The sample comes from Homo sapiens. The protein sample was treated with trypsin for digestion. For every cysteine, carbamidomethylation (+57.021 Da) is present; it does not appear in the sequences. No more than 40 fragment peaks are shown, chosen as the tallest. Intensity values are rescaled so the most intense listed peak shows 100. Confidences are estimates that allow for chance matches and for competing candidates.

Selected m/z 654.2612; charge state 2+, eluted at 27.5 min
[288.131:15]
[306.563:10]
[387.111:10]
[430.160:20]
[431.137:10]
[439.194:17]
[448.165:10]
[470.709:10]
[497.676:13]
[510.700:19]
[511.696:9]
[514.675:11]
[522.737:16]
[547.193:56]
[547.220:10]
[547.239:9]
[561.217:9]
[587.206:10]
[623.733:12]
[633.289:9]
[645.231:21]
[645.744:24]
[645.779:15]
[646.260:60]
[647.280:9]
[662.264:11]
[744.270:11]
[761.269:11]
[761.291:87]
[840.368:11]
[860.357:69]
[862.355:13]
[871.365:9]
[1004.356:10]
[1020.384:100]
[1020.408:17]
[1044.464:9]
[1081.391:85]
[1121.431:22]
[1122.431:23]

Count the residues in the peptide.
It has 9 residues.

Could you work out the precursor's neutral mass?
With 1.00728 as the proton mass, (m/z − 1.00728) × 2 = 1306.508 Da.

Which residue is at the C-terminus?
R, that is, arginine.

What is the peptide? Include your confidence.
1. WTCVDVY(ph)ER | confident, 99%

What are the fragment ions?
ion	m/z
y3	547.19
y4	646.26
y5	761.29
y6	860.36
y7	1020.38
y7^2	510.70
y8	1121.43
y8^2	561.22
b2	288.13
b3	448.17
b4	547.24
b5	662.26
b7	1004.36
y5-NH3	744.27
b3-H2O	430.16
p-NH3^2	645.74
y8 isotope	1122.43

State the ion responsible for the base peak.
Peak m/z 1020.384 -> y7: the last 7 residues (CVDVYER), charge 1+.